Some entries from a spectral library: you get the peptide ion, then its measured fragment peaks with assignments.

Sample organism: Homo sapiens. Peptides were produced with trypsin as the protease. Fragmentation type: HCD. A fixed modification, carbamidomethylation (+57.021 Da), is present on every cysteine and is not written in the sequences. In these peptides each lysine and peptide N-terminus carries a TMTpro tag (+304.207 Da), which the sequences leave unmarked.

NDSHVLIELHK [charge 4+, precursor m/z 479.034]
110.071	553	imm. H
112.087	63	?
115.087	23	?
120.081	107	?
136.076	23	?
145.061	21	?
156.076	17	?
157.109	21	?
158.092	20	?
159.091	17	?
173.056	41	?
175.119	200	?
197.103	16	?
199.181	23	?
201.123	52	?
212.139	18	?
213.160	19	?
225.098	28	?
227.175	22	?
230.171	16	?
233.165	37	?
233.182	15	?
237.134	15	?
255.145	22	?
258.144	30	?
261.160	22	?
262.155	22	?
263.167	24	?
272.172	24	?
286.140	94	?
287.150	52	?
294.694	112	y2^2
304.176	17	?
305.215	71	cleaved tag
309.191	20	?
312.178	17	?
328.188	33	?
336.701	50	?
351.213	30	?
352.198	74	?
356.217	17	internal-LIE
356.689	15	?
365.695	61	?
369.225	310	?
370.687	31	b4-18^2
379.692	168	b4^2
384.730	51	?
388.289	46	?
393.243	999	?
409.265	25	?
417.261	40	?
418.301	23	?
419.260	20	b1
423.262	26	?
425.261	21	?
429.226	96	b5^2
433.275	66	?
439.753	31	?
442.243	21	?
450.755	19	?
451.321	220	y1
462.951	19	?
465.296	20	?
465.807	28	?
468.956	44	?
470.261	38	?
470.755	29	?
483.303	17	?
484.325	21	?
485.768	59	b6^2
489.338	21	?
508.299	190	?
525.330	40	?
528.843	19	y6^2
534.285	100	b2
538.352	18	?
561.313	26	?
565.364	34	?
588.380	73	y2
589.308	143	?
603.308	33	b3-18
612.361	55	?
621.317	147	b3
629.377	22	?
630.373	34	?
637.885	22	?
639.390	23	?
643.408	17	?
654.380	21	?
655.366	504	?
672.394	35	?
686.360	16	?
701.462	16	y3
741.410	30	?
757.451	23	?
758.374	25	b4
768.450	86	?
783.411	17	?
801.424	71	?
845.516	16	?
Conf.: 99%

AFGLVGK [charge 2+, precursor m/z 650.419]
110.071	318	?
120.081	87	imm. F
124.087	49	?
136.076	77	?
158.092	21	?
169.133	25	?
175.119	148	?
178.167	23	?
179.171	60	?
185.092	22	?
197.128	25	?
213.086	57	?
227.746	23	?
227.760	21	?
230.171	217	?
232.178	116	?
233.181	221	?
244.093	28	?
247.056	25	?
253.094	24	?
275.051	33	?
276.134	29	?
290.185	22	?
304.213	24	?
304.232	29	?
305.215	373	cleaved tag
318.181	74	internal-FGL
323.226	50	?
327.130	27	?
333.191	20	?
347.205	62	?
348.258	223	a1
369.263	22	?
376.253	674	b1
388.289	98	?
390.078	37	?
392.248	33	?
415.711	23	?
417.246	24	?
418.300	54	?
434.258	22	?
438.162	21	?
446.274	29	?
447.273	32	?
451.321	355	y1
456.171	61	?
473.308	22	?
489.335	38	?
495.326	105	a2
504.293	28	?
505.293	47	?
507.341	21	?
508.343	857	y2
516.859	21	?
523.321	292	b2
533.289	21	?
548.375	71	?
562.315	28	?
580.343	522	b3
603.364	33	?
607.411	430	y3
616.379	36	?
617.372	59	?
618.380	84	?
631.357	34	?
632.358	41	?
665.432	343	a4
692.411	25	?
693.427	814	b4
705.448	22	?
720.496	120	y4
763.444	64	?
764.512	94	?
777.517	264	y5
788.414	29	?
792.495	534	b5
834.479	31	?
835.481	40	?
845.489	24	?
846.489	67	?
849.517	131	b6
867.528	84	?
906.518	28	?
907.516	38	?
924.586	308	y6
977.556	23	?
995.619	145	?
1067.661	96	?
1070.666	43	?
1109.666	33	?
1120.684	36	?
1121.680	70	?
1125.679	21	?
1137.705	257	?
1138.695	783	?
1138.861	24	?
1139.693	999	?
1143.705	148	?
1144.709	209	?
1145.710	210	?
Conf.: 99%